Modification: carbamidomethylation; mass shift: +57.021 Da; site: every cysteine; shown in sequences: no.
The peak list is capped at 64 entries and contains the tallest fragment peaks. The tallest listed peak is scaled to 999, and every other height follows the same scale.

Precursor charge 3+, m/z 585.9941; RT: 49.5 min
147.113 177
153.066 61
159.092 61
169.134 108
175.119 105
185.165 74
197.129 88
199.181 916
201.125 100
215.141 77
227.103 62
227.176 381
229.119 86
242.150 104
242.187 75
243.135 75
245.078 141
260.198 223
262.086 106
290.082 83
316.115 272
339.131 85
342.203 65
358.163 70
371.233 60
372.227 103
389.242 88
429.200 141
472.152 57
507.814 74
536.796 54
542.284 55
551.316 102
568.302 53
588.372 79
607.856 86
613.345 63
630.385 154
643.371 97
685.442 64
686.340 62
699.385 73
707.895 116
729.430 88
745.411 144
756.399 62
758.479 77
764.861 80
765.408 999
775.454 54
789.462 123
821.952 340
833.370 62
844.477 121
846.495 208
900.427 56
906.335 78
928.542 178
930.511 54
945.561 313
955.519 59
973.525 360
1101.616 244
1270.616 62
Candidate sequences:
1. LLDEALKEVDQIELK 0.99
Formula: C78H134N18O27; Theoretical neutral mass: 1754.9666 Da; Error: -3.5 ppm; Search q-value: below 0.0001; Protein: Exocyst complex component 1 (EXOC1, Q9NV70); Position in protein: 220-234; Observed mass: 1754.960 Da; Residues the ladder does not order: Q11-I12
Assignments:
y1: 147.11
a2: 199.18
internal-LD-CO: 201.13
internal-IE-CO: 215.14
b2: 227.18
internal-LD: 229.12
internal-QI: 242.15
y2-H2O: 242.19
internal-IE: 243.14
internal-DE: 245.08
y2: 260.20
internal-DEA: 316.12
b3: 342.20
internal-LDE: 358.16
y3-H2O: 371.23
y3: 389.24
internal-LDEA: 429.20
b5: 542.28
y9(2+): 551.32
y10(2+): 607.86
y5: 630.39
y11(2+): 643.37
y12-NH3(2+): 699.39
y12(2+): 707.90
y6: 745.41
y13-H2O(2+): 756.40
y13(2+): 765.41
y14(2+): 821.95
y7: 844.48
y8-H2O: 955.52
y8: 973.53
y9: 1101.62

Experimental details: The specimen is from Homo sapiens. Sample details: strain: HEK-293T; material: cells; genotype: Flag-CDK4 overexpression; treatment: anti-Flag immunoprecipitation; time: 48 h after transfection; extract: Flag M2-agarose pull-down, SDS-PAGE. Protease for the digest: trypsin. Peptides were fragmented with HCD and the spectra were recorded on Orbitrap Fusion Lumos.